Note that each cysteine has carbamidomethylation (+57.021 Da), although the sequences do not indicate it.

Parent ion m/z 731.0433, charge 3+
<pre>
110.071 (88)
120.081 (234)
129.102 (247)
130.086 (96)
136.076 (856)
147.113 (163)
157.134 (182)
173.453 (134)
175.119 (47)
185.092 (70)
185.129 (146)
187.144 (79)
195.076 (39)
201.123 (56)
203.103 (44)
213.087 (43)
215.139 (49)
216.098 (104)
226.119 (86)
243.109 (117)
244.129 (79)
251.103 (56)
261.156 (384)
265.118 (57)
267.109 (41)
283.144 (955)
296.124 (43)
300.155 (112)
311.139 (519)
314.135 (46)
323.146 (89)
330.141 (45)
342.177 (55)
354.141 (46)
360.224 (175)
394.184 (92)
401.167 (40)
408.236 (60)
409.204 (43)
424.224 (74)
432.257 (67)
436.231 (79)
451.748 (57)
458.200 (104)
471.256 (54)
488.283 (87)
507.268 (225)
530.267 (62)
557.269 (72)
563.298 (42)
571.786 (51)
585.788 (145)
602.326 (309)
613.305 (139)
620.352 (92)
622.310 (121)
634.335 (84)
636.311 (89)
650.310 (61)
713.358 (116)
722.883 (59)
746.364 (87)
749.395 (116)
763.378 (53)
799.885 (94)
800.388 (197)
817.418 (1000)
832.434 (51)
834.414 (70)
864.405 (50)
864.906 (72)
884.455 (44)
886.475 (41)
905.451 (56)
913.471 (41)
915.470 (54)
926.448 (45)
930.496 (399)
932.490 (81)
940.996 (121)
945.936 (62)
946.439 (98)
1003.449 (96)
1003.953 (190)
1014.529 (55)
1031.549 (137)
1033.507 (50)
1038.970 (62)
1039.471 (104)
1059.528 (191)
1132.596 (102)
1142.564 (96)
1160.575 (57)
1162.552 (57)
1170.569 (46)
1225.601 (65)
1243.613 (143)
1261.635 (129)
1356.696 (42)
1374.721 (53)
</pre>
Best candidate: YFIANHAIETTLSQNQVNK [99%]
Mods: none | Monoisotopic mass: 2190.1069 Da | Explained intensity: 67% | Cleavages seen: 13 of 18 | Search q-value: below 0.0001 | Precursor neutral mass: 2190.108 Da | Order not fixed by the main ion series: A4-H6, I8-E9, T11-L12, S13-Q14
Peak labels: 147.113 is y1+ +K; 261.156 is y2+ +N; 360.224 is y3+ +V; 488.283 is y4+ +Q; 602.326 is y5+ +N; 817.418 is y7+ +SQ; 1031.549 is y9+ +TL; 1132.596 is y10+ +T; 884.455 is y16++; 940.996 is y17++ +I; 1014.529 is y18++ +F; 311.139 is b2+ +YF; 424.224 is b3+ +I; 746.364 is b6+ +ANH; 409.204 is b7++ +A; 1059.528 is b9+ +IE; 530.267 is b9++; 1160.575 is b10+ +T; 129.102 is y1-H2O+; 130.086 is y1-NH3+; 244.129 is y2-NH3+; 471.256 is y4-NH3+; 713.358 is y6-NH3+; 507.268 is y9-H2O++; 932.490 is y17-NH3++; 1142.564 is b10-H2O+; 571.786 is b10-H2O++; 1243.613 is b11-H2O+; 622.310 is b11-H2O++; 1356.696 is b12-H2O+; 283.144 is a2+; 157.134 is internal IA-CO; 185.092 is internal TT-H2O; 185.129 is internal IA; 187.144 is internal TL-CO; 201.123 is internal LS; 203.103 is internal TT; 215.139 is internal TL; 216.098 is internal SQ; 243.109 is internal QN; 323.146 is internal ANH; 330.141 is internal SQN; 342.177 is internal NQV; 394.184 is internal ANHA; 436.231 is internal IANH; 458.200 is internal SQNQ; 110.071 is H immonium; 120.081 is F immonium; 136.076 is Y immonium

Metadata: Organisms in this study: Sulfurospirillum multivorans and Sulfurospirillum cavolei NBRC 109482. Digestion enzyme: trypsin. Fragmentation was carried out by HCD, with Orbitrap Fusion as the instrument.